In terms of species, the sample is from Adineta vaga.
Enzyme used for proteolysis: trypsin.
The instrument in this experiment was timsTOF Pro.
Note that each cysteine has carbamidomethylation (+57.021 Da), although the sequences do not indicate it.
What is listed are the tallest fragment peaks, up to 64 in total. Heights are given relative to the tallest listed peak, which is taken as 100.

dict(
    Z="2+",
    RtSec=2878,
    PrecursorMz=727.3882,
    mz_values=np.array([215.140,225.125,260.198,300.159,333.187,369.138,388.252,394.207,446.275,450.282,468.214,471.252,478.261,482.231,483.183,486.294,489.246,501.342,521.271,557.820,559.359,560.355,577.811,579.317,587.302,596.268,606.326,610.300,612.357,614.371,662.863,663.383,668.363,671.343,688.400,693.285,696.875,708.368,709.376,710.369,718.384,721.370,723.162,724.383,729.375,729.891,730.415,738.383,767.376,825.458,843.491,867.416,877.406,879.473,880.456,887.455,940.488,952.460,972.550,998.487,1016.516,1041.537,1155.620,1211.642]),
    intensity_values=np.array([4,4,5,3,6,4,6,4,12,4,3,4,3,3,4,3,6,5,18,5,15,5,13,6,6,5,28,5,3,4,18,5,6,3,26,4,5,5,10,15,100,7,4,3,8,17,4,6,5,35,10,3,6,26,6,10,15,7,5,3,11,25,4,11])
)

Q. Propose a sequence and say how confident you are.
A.
1. ELGLTDHEILTGR, 0.99

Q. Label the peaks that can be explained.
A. parent-H2O^2 = 718.38, y7 = 825.46, y11^2 = 606.33, y6 = 688.40, y9 = 1041.54, y12^2 = 662.86, y9^2 = 521.27, y8 = 940.49, y5 = 559.36, y10^2 = 577.81, y4 = 446.28, y11 = 1211.64, y3 = 333.19, b8-H2O = 877.41, a2 = 215.14, b2-H2O = 225.13, TDHE internal = 483.18, b3 = 300.16